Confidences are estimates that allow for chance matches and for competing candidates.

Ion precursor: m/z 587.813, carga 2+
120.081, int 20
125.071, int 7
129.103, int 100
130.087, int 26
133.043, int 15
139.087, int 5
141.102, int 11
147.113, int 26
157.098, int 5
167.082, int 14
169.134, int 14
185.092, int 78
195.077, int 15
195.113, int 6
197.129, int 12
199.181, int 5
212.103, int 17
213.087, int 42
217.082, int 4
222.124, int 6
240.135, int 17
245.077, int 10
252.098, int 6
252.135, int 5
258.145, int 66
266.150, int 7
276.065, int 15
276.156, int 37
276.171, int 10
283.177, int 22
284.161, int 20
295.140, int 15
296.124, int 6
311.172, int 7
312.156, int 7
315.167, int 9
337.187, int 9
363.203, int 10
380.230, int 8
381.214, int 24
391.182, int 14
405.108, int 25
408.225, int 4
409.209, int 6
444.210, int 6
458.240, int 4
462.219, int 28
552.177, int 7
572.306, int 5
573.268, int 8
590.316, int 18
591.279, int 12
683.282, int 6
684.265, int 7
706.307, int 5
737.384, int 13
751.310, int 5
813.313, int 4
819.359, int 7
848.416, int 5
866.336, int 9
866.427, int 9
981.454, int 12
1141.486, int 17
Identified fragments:
129.103	y1-18
130.087	y1-17
147.113	y1
195.077	b2-17
212.103	b2
295.140	b3-18
296.124	b3-17
Ranking:
- NPTVVLTDMGK [55%]

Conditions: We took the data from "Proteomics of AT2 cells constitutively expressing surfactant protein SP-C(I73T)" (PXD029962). Source organism: Mus musculus. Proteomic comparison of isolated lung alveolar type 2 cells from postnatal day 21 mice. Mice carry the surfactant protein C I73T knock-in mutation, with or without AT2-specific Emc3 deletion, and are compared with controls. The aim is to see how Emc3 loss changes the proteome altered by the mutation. Experimental condition: strain: C57BL/6J; material: isolated lung alveolar type 2 cells; genotype: Sftpc I73T knock-in with Emc3 deletion in AT2 cells (I73T/CreERT;Emc3 flox/flox). Peptides were produced with trypsin as the protease. MS instrument: Q Exactive HF | fragmentation: HCD.